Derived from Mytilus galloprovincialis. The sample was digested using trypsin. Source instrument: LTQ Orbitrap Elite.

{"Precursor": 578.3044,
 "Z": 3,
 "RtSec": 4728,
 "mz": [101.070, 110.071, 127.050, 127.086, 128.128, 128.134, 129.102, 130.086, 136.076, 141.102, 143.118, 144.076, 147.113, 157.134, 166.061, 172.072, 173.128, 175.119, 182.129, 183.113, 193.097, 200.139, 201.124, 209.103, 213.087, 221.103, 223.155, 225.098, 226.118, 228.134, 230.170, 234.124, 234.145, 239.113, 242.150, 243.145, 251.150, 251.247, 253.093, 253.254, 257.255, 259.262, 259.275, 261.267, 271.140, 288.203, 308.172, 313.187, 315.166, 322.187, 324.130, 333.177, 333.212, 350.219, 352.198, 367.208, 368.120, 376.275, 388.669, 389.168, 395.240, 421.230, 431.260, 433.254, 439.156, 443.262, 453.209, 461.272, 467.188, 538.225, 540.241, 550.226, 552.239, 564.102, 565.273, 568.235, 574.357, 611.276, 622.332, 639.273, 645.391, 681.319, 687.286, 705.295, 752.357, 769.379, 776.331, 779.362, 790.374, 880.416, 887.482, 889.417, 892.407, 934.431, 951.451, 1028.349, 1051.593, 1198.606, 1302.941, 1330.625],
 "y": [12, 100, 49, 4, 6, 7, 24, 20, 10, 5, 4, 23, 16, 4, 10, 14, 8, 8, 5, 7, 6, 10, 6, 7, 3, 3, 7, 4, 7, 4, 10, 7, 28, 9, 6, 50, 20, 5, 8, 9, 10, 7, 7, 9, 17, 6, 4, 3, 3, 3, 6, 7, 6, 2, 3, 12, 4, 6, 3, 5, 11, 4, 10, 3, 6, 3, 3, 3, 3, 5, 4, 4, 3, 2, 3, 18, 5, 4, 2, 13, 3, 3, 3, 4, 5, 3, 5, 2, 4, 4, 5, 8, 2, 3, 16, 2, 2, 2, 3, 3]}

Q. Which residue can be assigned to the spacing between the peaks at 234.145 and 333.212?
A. A difference of 99.067 is observed; it matches valine (V), residue mass 99.068.

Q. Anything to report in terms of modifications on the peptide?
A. Yep: carbamidomethylation on the N-terminus.

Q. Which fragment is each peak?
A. 110.071 (imm. H) | 243.145 (a2) | 234.145 (y2) | 129.102 (y1-H2O) | 144.076 (a1) | 130.086 (y1-NH3) | 271.140 (b2) | 147.113 (y1) | 951.451 (b8) | 172.072 (b1) | 101.070 (imm. Q) | 333.212 (y3) | 324.130 (DHA internal) | 439.156 (DDHA internal) | 574.357 (y5) | 368.120 (DDH internal) | 322.187 (HAI internal) | 443.262 (y4-H2O) | 467.188 (VDDH internal) | 313.187 (AIQ internal) | 352.198 (b6-H2O 2+) | 645.391 (y6) | 315.166 (QVS internal) | 453.209 (HTVD internal) | 934.431 (b8-NH3) | 461.272 (y4) | 622.332 (b5) | 350.219 (VLH internal)

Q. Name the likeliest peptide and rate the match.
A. [Carbamidomethyl]-NVLHTVDDHAIQVSK (highly likely)